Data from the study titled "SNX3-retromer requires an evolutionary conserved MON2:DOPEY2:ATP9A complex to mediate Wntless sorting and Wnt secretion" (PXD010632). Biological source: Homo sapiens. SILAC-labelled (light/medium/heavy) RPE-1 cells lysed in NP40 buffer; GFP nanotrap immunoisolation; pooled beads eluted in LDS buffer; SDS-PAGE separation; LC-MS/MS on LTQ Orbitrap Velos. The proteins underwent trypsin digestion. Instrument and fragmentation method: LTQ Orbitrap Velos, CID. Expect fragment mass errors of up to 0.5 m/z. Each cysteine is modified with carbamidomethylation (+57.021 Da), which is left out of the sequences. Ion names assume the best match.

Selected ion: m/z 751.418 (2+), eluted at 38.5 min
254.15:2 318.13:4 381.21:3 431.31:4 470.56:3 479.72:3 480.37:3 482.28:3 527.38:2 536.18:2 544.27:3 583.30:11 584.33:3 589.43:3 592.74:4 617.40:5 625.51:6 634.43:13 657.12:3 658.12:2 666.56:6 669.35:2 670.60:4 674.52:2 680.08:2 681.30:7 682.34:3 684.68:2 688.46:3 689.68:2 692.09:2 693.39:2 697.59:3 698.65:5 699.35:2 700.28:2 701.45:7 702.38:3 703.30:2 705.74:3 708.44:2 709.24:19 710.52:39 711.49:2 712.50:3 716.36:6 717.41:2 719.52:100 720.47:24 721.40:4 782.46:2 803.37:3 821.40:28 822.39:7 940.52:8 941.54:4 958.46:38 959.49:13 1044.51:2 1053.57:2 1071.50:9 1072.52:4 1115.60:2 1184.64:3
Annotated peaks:
482.28 y4
583.30 y5
821.40 y7
958.46 y8
479.72 y8^2
1071.50 y9
1184.64 y10
318.13 b3
431.31 b4
544.27 b5
681.30 b6
782.46 b7
803.37 y7-18
940.52 y8-18
1053.57 y9-18
1115.60 b10-18
584.33 y5 iso1
682.34 b6 iso1
822.39 y7 iso1
941.54 y8-18 iso1
959.49 y8 iso1
1072.52 y9 iso1
Match: AVM[Oxidation]LLHTHTITSR[Label:13C(6)], secure, 99%
Elemental formula: C58[13C]6H110N20O19S; Calculated monoisotopic mass: 1500.8178 Da; Bond coverage: 7 of 12; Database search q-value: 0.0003; Taxon: Homo sapiens; Observed mass: 1500.821 Da; Residues the ladder does not order: A1-M3, I10-R13